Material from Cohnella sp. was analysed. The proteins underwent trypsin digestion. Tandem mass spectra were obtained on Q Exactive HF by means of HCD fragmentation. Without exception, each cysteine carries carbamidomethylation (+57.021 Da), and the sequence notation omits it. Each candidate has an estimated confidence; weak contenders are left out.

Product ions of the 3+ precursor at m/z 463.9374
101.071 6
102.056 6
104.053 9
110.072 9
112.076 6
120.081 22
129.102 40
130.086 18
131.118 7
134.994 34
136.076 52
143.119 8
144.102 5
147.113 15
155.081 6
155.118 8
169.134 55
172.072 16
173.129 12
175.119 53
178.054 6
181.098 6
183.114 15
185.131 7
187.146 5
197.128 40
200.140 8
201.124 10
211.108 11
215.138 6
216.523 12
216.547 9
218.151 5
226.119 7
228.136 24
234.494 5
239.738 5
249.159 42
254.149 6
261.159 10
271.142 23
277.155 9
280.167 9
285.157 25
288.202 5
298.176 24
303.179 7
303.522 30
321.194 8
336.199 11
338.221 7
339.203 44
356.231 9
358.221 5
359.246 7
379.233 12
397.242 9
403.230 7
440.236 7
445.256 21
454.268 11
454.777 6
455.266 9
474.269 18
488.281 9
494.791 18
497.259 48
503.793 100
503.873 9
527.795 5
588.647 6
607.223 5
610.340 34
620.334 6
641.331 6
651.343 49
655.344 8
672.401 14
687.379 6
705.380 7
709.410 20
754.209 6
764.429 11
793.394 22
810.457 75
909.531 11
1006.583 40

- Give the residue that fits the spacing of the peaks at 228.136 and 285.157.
  The spacing of 57.021 matches glycine (G), whose residue mass is 57.021.

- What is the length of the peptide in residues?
  13 residues in total.

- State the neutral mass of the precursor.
  First m/z − 1.00728, then × 3: 1388.790 Da.

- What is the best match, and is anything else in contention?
  LNGVPVTIVGHQR
Estimated confidence: 98%

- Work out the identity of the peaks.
  503.793,y9^2
810.457,y7
175.119,y1
497.259,y4
1006.583,y9
285.157,b3
228.136,b2
298.176,int. PVT
271.142,int. NGV
709.410,y6
494.791,y9-H2O^2
909.531,y8
211.108,b2-NH3
455.266,y8^2
280.167,int. PVT-H2O
110.072,immonium H
200.140,a2
440.236,y3
303.179,y2
254.149,int. GVP
101.071,immonium Q

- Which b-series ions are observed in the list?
  b2 and b3.

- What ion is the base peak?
  The signal at m/z 503.793 is annotated y9^2: the last 9 residues (PVTIVGHQR), charge 2+.

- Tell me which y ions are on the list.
  y1, y2, y3, y4, y6, y7, y8 and y9.